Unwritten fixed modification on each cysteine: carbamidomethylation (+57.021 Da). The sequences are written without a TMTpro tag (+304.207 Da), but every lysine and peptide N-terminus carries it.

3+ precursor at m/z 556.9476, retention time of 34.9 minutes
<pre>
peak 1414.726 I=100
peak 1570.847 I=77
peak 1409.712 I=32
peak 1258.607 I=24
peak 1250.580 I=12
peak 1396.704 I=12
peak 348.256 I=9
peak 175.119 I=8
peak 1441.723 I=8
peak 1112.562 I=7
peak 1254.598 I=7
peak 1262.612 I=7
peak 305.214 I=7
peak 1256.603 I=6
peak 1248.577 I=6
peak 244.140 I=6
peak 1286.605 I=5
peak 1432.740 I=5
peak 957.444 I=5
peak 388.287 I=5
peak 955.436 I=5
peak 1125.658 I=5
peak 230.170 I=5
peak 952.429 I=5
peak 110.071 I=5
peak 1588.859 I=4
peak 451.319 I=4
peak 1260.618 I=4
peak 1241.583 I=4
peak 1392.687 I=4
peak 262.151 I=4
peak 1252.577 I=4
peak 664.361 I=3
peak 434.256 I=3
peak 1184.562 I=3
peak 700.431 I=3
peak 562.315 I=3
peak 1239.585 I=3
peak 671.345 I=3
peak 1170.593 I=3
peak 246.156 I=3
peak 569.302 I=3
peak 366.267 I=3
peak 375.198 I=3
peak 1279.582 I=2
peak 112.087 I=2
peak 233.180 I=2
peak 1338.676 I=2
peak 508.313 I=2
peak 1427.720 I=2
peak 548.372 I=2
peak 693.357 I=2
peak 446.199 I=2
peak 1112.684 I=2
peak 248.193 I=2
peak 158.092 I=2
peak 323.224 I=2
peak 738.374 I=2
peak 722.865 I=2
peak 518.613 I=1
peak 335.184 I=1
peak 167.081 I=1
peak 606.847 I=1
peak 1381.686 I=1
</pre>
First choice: EQMKSDS(+79.97)R
Confidence: fairly high
Lower-ranked matches: none in contention
Mods: phosphorylation on S7
Monoisotopic mass: 1667.8199 Da
Explained intensity: 10%
Bonds covered: 7 of 7
Residues the ladder does not order: none
Ions assigned: 175.119 -> y1; 434.256 -> b1; 562.315 -> b2; 693.357 -> b3; 1125.658 -> b4; 606.847 -> b5++; 664.361 -> b6++; 158.092 -> y1-NH3; 244.140 -> y2-H3PO4; 446.199 -> y4-H3PO4; 569.302 -> y7-H3PO4++; 112.087 -> imm R-NH3; 305.214 -> tag ion

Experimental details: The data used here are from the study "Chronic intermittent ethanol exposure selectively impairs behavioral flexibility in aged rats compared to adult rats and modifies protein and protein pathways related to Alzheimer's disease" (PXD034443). Taxonomy: Rattus norvegicus. Sample details: material: hippocampus; time: aged (70 weeks old at start); extract: phosphopeptide enrichment; tmt mix: ethanol gavage and water gavage rats; fraction: 5. Digest: trypsin. Instrument of acquisition: Q Exactive HF.